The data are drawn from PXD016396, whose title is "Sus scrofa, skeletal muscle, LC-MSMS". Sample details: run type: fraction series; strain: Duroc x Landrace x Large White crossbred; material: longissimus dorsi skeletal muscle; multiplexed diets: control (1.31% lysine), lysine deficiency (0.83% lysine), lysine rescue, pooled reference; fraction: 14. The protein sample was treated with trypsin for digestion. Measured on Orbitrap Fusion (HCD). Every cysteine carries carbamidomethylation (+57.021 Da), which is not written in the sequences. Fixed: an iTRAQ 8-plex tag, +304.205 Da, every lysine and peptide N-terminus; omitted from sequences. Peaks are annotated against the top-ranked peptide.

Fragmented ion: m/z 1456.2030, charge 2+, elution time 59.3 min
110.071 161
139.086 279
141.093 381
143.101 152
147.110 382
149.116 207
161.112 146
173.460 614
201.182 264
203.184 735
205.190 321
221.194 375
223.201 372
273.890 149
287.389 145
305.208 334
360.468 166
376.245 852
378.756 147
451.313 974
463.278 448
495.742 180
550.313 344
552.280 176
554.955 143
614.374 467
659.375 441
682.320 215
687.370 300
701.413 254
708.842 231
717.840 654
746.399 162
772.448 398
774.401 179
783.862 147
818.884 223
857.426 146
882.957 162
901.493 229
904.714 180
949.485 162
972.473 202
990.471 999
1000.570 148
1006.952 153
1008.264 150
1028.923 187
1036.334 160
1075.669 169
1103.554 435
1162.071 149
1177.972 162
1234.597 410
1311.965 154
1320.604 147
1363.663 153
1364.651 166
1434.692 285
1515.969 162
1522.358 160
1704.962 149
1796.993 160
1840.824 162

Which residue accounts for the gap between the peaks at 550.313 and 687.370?
A gap of 137.057 fits histidine (H), residue mass 137.059.

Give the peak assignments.
451.313 y1 +K; 614.374 y2 +Y; 701.413 y3 +S; 772.448 y4 +A; 901.493 y5 +E; 1000.570 y6 +V; 376.245 b1 +A; 463.278 b2 +S; 550.313 b3 +S; 687.370 b4 +H; 774.401 b5 +S; 990.471 b7 +TD; 1103.554 b8 +L; 1234.597 b9 +M; 1363.663 b10 +E; 1434.692 b11 +A; 717.840 b11^2+; 818.884 b13^2+ +MA; 857.426 b6-H2O; 972.473 b7-H2O; 708.842 b11-H2O^2+; 659.375 a4; 110.071 imm(H)

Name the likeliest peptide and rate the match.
{"ASSHSTDLMEAMAMGSVEASYK": 0.99}

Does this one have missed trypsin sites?
Count: 0.

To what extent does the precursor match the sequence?
Since the calculated m/z is 1456.2084, the error works out to -3.7 ppm.